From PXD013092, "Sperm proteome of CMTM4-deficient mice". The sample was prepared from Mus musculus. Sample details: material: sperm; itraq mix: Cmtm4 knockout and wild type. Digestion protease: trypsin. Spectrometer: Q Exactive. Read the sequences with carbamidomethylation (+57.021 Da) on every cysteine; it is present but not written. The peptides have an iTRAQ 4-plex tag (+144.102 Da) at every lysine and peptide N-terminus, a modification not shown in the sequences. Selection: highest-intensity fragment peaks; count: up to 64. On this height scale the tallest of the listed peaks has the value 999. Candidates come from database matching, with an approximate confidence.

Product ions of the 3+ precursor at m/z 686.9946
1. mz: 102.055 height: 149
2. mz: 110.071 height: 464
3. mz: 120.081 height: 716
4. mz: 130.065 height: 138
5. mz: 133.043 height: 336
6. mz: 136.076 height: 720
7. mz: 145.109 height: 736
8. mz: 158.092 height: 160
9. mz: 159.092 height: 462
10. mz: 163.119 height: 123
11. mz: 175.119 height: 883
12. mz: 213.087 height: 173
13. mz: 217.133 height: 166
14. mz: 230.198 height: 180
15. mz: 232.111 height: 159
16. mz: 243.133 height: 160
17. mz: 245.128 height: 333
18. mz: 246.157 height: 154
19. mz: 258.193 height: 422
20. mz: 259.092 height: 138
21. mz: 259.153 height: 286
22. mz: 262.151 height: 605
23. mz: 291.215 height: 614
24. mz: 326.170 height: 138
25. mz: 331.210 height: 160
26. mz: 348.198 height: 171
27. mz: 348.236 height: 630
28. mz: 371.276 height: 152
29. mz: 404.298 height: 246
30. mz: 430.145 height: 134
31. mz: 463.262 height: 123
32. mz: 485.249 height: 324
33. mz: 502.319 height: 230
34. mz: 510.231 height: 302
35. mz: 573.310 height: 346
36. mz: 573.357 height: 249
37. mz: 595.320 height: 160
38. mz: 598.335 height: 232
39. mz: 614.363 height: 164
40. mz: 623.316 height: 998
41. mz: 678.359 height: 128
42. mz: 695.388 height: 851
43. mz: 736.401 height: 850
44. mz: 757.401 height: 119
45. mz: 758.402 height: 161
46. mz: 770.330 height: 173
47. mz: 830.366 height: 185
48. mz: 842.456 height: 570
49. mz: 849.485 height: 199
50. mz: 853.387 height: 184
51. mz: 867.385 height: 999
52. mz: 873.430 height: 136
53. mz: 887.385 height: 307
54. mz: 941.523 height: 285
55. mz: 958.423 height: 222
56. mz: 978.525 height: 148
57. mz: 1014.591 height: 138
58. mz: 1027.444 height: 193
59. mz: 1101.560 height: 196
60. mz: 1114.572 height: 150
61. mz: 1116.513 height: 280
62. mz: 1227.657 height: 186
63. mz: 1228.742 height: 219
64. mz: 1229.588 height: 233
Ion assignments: y1 +R at 175.12 | y4 +FLY at 598.34 | y5 +P at 695.39 | y5++ at 348.20 | y6 +F at 842.46 | y7 +V at 941.52 | y8 +C at 1101.56 | b1 +N at 259.15 | b3 +PE at 485.25 | b6 +TED at 830.37 | b7 +G at 887.39 | b8 +A at 958.42 | y1-NH3 at 158.09 | y5-NH3 at 678.36 | imm E at 102.06 | imm F at 120.08 | imm C(cam) at 133.04 | imm Y at 136.08 | whole tag at 145.11
Proposed sequence: NPETEDGACVFPFLYR
Assignment confidence: 0.99
Runners-up: none in contention
Mods: only the fixed ones; Calculated mass: 2057.9639 Da; Error: -0.9 ppm; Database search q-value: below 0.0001; From protein: Binder of sperm protein homolog 1 (Bsph1, Q3UW26); Organism: Mus musculus; Neutral mass: 2057.962 Da; Stretches of unproven order: P2-E3, T4-D6, F13-Y15